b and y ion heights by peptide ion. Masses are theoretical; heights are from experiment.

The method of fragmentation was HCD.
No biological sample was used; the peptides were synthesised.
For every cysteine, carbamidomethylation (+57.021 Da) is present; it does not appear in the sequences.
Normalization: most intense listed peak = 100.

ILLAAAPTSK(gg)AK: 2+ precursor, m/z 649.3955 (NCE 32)
mz 147.113 rel_int 3 label y1
mz 218.150 rel_int 2 label y2
mz 227.175 rel_int 54 label b2
mz 340.259 rel_int 17 label b3
mz 373.214 rel_int 10 label y6 2+
mz 408.732 rel_int 2 label y7 2+
mz 411.297 rel_int 5 label b4
mz 460.288 rel_int 6 label y3
mz 479.769 rel_int 1 label y9 2+
mz 482.334 rel_int 5 label b5
mz 536.311 rel_int 1 label y10 2+
mz 547.320 rel_int 7 label y4
mz 553.371 rel_int 2 label b6
mz 648.367 rel_int 4 label y5
mz 745.420 rel_int 100 label y6
mz 816.457 rel_int 41 label y7
mz 887.495 rel_int 44 label y8
mz 958.532 rel_int 48 label y9
mz 1071.616 rel_int 32 label y10
mz 1184.700 rel_int 2 label y11

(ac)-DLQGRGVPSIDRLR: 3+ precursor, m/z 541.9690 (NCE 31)
mz 175.119 rel_int 65 label y1
mz 222.656 rel_int 100 label y3 2+
mz 271.129 rel_int 18 label b2
mz 288.203 rel_int 12 label y2
mz 428.754 rel_int 65 label y7 2+
mz 444.304 rel_int 6 label y3
mz 478.288 rel_int 18 label y8 2+
mz 506.799 rel_int 35 label y9 2+
mz 559.331 rel_int 12 label y4
mz 612.310 rel_int 18 label b5
mz 613.360 rel_int 18 label y11 2+
mz 677.389 rel_int 6 label y12 2+
mz 725.394 rel_int 41 label b13 2+
mz 759.447 rel_int 6 label y6
mz 768.400 rel_int 47 label b7
mz 856.500 rel_int 6 label y7
mz 952.485 rel_int 12 label b9
mz 1180.596 rel_int 24 label b11

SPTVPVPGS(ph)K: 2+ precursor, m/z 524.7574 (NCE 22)
mz 147.113 rel_int 10 label y1
mz 185.092 rel_int 10 label b2
mz 286.140 rel_int 10 label b3
mz 332.657 rel_int 8 label y6 2+
mz 385.208 rel_int 41 label b4
mz 468.185 rel_int 20 label y4
mz 481.241 rel_int 7 label y9 2+
mz 581.329 rel_int 11 label b6
mz 664.307 rel_int 100 label y6
mz 763.375 rel_int 6 label y7
mz 864.423 rel_int 10 label y8

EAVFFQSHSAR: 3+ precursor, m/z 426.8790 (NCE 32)
mz 175.119 rel_int 14 label y1
mz 201.087 rel_int 17 label b2
mz 235.627 rel_int 11 label y4 2+
mz 246.156 rel_int 7 label y2
mz 279.143 rel_int 12 label y5 2+
mz 300.155 rel_int 1 label b3
mz 333.188 rel_int 29 label y3
mz 343.172 rel_int 14 label y6 2+
mz 416.707 rel_int 62 label y7 2+
mz 470.247 rel_int 31 label y4
mz 490.241 rel_int 33 label y8 2+
mz 539.775 rel_int 2 label y9 2+
mz 557.279 rel_int 100 label y5
mz 685.338 rel_int 59 label y6
mz 832.406 rel_int 23 label y7
mz 979.474 rel_int 4 label y8

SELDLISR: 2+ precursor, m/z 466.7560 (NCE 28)
mz 175.119 rel_int 3 label y1
mz 217.082 rel_int 64 label b2
mz 262.151 rel_int 13 label y2
mz 330.166 rel_int 4 label b3
mz 358.719 rel_int 3 label y6 2+
mz 375.235 rel_int 21 label y3
mz 445.193 rel_int 6 label b4
mz 488.319 rel_int 33 label y4
mz 558.277 rel_int 2 label b5
mz 603.346 rel_int 67 label y5
mz 716.430 rel_int 100 label y6
mz 845.473 rel_int 3 label y7

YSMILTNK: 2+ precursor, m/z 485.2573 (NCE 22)
mz 147.113 rel_int 6 label y1
mz 251.103 rel_int 59 label b2
mz 261.156 rel_int 6 label y2
mz 360.210 rel_int 12 label y6 2+
mz 362.203 rel_int 18 label y3
mz 382.143 rel_int 12 label b3
mz 475.287 rel_int 47 label y4
mz 495.227 rel_int 12 label b4
mz 588.372 rel_int 47 label y5
mz 719.412 rel_int 100 label y6
mz 806.444 rel_int 59 label y7